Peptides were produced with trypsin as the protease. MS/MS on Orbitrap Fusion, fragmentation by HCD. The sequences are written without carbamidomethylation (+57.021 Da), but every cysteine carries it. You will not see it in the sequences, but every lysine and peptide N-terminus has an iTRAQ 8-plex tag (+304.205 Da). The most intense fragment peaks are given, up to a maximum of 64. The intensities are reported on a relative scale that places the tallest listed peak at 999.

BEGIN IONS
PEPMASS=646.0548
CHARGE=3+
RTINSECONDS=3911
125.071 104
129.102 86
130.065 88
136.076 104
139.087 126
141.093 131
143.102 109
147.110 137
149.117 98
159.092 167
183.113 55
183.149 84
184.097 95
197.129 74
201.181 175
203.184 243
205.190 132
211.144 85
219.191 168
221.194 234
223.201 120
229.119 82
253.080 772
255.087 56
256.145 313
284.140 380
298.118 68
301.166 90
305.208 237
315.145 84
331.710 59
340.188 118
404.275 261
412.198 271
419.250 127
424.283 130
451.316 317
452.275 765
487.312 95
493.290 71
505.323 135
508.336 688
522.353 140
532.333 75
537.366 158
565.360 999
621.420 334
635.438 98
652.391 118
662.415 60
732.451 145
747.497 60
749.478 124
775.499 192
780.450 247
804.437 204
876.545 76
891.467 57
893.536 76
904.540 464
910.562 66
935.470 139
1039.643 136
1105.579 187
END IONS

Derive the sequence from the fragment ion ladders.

Precursor at m/z 646.0548 and 3+, hence neutral mass 1935.143 Da.

y ladder as read from the C-terminus, with water plus a proton (19.018) as the base:
y1 451.316: +432.298 = K(+304.21)
y2 508.336: +57.020 = G
y3 621.420: +113.084 = L/I
y4 749.478: +128.058 = Q
Final y -> MH+: 1186.67 = an unresolved gap

The b series is read from the N-terminus and starts from a proton (1.007):
b1 452.275: +451.268 = F with the terminal +304.21
b2 565.360: +113.085 = L/I
b3 662.415: +97.055 = P
b4 775.499: +113.084 = L/I
b5 904.540: +129.041 = E

Given the precursor mass, the b ion at 904.540 and the y ion at 749.478 break bonds that are 283.14 apart: a gap, perhaps P + W

From these steps alone: FLPLE(283.14 Da)QLGK. I and L are not distinguished.

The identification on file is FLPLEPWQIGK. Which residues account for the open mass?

- PW: calculated 283.132, observed 283.14
The whole peptide comes to 1935.144 Da, against 1935.143 measured.

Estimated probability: 0.99
Ion assignments:
451.316 y1+
508.336 y2+
621.420 y3+
749.478 y4+
452.275 b1+
565.360 b2+
662.415 b3+
775.499 b4+
904.540 b5+
732.451 y4-NH3+
424.283 a1+
537.366 a2+
876.545 a5+
340.188 int PLE
412.198 int PWQ
159.092 imm(W)